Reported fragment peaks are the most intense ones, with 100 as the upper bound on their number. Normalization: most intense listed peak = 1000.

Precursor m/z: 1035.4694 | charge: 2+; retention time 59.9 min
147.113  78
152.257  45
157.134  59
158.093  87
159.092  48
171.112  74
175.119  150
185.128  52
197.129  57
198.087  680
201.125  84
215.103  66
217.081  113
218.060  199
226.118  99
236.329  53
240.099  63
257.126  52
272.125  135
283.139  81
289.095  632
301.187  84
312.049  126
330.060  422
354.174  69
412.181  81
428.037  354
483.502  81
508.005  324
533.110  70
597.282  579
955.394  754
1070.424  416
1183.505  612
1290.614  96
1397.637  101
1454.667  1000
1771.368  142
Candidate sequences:
* GC[+57.0215]AIDVGTIIDNEDC[+57.0215]VYR (99%)
Mods: carbamidomethylation on C2 and carbamidomethylation on C15
Chemical formula: C85H136N24O32S2
Precursor error: +2.3 ppm
Cleavages seen: 9 of 17
Measured neutral mass: 2068.924 Da
Residues the ladder does not order: G1-C2, I4-V6, T8-I9, N12-D14, C15-Y17
Peak identities:
AI-CO internal 157.134
y(1)-NH3 158.093
y(1) 175.119
AI internal 185.128
DV internal 215.103
b(2) 218.060
DVG internal 272.125
b(3) 289.095
y(4) 597.282
y(7) 955.394
y(8) 1070.424
y(9) 1183.505
y(11) 1397.637
y(12) 1454.667

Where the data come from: Proteolysis: trypsin.